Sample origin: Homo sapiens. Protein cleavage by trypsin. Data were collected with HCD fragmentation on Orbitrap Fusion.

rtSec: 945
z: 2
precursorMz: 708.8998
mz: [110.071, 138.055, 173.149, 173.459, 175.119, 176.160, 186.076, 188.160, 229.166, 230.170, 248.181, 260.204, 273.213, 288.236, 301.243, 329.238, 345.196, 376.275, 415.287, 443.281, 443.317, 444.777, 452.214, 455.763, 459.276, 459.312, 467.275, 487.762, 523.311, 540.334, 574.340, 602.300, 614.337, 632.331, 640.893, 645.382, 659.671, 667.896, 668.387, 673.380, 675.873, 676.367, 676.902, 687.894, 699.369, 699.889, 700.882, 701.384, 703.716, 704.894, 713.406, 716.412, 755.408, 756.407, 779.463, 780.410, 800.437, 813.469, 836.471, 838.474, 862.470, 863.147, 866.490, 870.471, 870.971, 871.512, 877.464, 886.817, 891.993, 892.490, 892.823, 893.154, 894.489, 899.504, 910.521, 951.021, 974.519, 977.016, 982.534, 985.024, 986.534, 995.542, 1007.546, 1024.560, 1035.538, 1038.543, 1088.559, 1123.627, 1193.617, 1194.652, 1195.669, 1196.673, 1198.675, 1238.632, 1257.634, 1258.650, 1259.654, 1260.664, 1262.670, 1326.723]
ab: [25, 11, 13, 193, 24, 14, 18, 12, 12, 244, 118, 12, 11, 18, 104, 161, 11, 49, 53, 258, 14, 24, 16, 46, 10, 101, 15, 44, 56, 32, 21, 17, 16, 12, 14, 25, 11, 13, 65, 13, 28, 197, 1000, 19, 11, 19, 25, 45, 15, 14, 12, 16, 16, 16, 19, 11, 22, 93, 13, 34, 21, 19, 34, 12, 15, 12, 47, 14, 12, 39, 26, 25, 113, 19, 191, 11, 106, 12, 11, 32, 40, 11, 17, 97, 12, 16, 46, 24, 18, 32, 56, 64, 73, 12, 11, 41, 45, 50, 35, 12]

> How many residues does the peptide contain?
The peptide is 9 residues long.

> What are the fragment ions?
y1 +K[+229.1629] at 376.275, y2 +M[+15.9949] at 523.311, y5 +AAD at 780.410, y6 +P at 877.464, y7 +P at 974.519, y7^2+ at 487.762, y8 +N at 1088.559, b1 +[+229.1629]-V at 329.238, b2 +N at 443.281, b3 +P at 540.334, b6 +PAA at 779.463, b7 +D at 894.489, y2-64 at 459.312, y3-64 at 574.340, y5-64 at 716.412, y6-64 at 813.469, y7-64 at 910.521, y7-64^2+ at 455.763, y8-64 at 1024.560, a1 at 301.243, a2 at 415.287, a7 at 866.490, precursor-64^2+ at 676.902, precursor-18^2+ at 699.889, int PPAAD at 452.214, whole tag at 230.170

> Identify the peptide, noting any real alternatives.
[+229.1629]-VNPPAADM[+15.9949]K[+229.1629]
Estimated confidence: firm, 99%

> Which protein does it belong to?
GLIPR1-like protein 1 (GLIPR1L1, Q6UWM5), residues 48 to 56.